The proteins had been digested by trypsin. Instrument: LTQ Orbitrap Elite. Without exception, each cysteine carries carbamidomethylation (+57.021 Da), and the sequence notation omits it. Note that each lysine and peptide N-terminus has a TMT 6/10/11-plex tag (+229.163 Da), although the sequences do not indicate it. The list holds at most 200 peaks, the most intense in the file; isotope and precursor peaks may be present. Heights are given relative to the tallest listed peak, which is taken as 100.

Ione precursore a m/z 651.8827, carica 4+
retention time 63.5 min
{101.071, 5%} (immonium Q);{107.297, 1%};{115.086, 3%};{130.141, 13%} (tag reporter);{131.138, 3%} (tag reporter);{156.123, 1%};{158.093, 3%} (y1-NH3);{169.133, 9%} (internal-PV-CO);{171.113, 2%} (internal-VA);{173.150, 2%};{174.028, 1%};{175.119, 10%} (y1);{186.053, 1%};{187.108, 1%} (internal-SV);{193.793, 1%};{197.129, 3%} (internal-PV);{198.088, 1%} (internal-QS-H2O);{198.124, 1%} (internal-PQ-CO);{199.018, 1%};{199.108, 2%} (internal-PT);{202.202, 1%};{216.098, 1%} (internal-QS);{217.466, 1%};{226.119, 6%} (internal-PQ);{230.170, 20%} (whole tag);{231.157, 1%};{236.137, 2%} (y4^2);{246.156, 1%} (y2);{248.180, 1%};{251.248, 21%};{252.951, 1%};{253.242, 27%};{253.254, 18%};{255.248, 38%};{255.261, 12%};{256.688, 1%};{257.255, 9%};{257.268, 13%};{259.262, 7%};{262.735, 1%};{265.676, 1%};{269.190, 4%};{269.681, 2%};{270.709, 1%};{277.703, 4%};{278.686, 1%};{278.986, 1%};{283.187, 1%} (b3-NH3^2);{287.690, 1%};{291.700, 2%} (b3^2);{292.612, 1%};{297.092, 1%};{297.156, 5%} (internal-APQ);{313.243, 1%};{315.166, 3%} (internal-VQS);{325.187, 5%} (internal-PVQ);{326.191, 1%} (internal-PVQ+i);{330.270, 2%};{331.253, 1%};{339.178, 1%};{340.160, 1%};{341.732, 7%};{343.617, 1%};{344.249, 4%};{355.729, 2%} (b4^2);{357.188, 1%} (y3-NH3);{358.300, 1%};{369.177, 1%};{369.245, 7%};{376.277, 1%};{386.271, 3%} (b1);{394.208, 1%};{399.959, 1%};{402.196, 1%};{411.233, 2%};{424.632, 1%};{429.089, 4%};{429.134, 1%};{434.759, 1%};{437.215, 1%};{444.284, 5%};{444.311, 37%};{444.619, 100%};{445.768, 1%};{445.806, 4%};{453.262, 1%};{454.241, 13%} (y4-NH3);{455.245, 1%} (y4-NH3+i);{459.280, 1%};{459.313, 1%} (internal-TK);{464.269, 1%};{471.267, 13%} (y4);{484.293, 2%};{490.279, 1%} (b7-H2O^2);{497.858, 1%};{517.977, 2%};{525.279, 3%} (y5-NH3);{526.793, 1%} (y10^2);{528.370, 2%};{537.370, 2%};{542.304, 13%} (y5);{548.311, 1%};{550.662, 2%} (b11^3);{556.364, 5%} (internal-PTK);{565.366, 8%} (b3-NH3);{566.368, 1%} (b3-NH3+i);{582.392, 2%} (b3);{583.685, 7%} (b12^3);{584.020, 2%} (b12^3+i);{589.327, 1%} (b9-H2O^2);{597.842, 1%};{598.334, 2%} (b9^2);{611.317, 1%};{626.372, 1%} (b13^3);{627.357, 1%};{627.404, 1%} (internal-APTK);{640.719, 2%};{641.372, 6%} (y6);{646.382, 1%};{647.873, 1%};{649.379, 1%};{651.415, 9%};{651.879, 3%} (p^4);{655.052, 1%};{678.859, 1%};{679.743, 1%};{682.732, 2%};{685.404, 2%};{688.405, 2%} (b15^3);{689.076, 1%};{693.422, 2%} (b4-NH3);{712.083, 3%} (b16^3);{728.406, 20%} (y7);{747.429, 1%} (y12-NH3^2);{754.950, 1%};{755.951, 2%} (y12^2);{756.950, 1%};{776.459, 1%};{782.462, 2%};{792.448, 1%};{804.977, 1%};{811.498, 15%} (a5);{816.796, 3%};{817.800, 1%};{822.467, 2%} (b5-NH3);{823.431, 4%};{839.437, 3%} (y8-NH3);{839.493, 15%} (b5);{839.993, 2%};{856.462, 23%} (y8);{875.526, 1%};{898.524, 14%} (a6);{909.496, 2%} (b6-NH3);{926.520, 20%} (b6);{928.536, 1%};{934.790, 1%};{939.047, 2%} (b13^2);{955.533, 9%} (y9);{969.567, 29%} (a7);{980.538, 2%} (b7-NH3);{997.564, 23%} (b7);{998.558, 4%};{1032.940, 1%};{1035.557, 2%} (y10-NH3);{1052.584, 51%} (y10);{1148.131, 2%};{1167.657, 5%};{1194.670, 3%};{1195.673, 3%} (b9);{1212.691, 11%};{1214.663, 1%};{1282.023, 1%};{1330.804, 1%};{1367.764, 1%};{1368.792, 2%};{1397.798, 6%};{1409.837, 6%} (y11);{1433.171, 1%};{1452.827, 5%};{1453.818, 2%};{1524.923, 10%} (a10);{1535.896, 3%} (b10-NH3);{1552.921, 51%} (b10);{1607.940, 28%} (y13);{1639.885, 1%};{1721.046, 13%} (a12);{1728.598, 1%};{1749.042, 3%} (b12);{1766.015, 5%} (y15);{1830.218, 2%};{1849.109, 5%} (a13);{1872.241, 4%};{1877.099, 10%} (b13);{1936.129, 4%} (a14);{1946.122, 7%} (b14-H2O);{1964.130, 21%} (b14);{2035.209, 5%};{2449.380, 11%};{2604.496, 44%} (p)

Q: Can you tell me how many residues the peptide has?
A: Residues: 20.

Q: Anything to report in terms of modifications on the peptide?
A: No, there is none to report.

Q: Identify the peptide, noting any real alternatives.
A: RPVQESAPTKPVQSVAPQAR
Conf.: 99%

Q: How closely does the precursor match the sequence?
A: By calculation the m/z is 651.8801, which means an error of +4.0 ppm.

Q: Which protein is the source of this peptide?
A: Drebrin 1 (A0A3Q2G3L2), residues 301 to 320.